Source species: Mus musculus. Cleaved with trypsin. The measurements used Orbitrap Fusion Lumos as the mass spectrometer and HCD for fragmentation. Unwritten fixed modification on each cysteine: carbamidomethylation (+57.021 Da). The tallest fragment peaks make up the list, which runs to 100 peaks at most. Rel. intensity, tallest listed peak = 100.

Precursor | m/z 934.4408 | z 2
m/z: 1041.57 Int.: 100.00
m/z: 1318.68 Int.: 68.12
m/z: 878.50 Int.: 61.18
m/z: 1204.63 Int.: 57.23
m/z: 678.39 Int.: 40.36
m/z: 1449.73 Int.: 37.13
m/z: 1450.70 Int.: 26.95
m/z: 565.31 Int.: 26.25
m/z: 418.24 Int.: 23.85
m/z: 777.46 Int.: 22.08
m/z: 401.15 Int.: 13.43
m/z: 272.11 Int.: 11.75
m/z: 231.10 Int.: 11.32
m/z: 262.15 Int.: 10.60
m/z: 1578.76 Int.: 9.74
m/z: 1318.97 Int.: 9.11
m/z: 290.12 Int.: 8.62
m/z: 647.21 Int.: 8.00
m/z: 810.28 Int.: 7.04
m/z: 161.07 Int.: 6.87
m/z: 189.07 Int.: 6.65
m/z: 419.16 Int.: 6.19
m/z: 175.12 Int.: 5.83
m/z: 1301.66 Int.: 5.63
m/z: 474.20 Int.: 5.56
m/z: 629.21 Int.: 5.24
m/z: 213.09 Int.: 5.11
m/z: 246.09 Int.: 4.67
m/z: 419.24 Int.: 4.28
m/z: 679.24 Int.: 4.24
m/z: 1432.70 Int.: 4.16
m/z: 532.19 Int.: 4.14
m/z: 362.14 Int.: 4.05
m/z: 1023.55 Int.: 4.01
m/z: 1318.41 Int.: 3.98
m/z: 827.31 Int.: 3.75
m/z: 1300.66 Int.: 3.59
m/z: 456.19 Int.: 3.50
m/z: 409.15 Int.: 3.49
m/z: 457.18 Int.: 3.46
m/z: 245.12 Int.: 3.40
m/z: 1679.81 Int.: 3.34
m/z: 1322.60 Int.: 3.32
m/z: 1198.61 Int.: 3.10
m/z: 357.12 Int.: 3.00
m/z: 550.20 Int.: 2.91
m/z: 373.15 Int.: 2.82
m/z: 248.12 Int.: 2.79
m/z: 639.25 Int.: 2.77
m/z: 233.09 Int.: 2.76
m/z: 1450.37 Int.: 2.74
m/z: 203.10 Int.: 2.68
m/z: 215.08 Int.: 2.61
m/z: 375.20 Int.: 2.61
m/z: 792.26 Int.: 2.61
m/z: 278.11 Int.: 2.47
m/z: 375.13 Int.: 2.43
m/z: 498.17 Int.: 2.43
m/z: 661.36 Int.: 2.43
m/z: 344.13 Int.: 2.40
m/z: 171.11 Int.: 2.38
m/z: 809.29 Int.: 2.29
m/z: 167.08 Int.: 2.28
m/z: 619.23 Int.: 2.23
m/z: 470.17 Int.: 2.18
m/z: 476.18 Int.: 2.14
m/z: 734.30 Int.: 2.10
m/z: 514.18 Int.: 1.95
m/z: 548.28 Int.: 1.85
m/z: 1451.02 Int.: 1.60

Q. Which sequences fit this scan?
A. GMTEMNYYTVLFGVSR (confident)

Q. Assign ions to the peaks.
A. y9 at 1041.57; y11 at 1318.68; y8 at 878.50; y10 at 1204.63; y6 at 678.39; y12 at 1449.73; y5 at 565.31; y4 at 418.24; y7 at 777.46; b4-H2O at 401.15; b3-H2O at 272.11; int(TE) at 231.10; y2 at 262.15; y13 at 1578.76; b3 at 290.12; b6-NH3 at 647.21; b7-NH3 at 810.28; a2 at 161.07; b2 at 189.07; b4 at 419.16; y1 at 175.12; y11-NH3 at 1301.66; int(TE-H2O) at 213.09; int(MN) at 246.09; y12-NH3 at 1432.70; b5-H2O at 532.19; int(MTE) at 362.14; y9-H2O at 1023.55; b7 at 827.31; y11-H2O at 1300.66; int(MNY) at 409.15; y2-NH3 at 245.12; y14 at 1679.81; int(EMN-H2O) at 357.12; b5 at 550.20; int(MT) at 233.09; int(TE-CO) at 203.10; int(MT-H2O) at 215.08; int(NY) at 278.11; int(EMN) at 375.13; y6-NH3 at 661.36; int(MTE-H2O) at 344.13; b7-H2O at 809.29; int(TEMN) at 476.18; y5-NH3 at 548.28

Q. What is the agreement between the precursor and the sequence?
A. The calculated m/z equals 934.4395; accordingly, the error equals +1.4 ppm.

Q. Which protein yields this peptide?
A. Citrate synthase, mitochondrial (Cs, Q9CZU6), residues 413 to 428.

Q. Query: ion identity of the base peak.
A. The signal at m/z 1041.57 is annotated y9: the last 9 residues (YTVLFGVSR), charge 1+.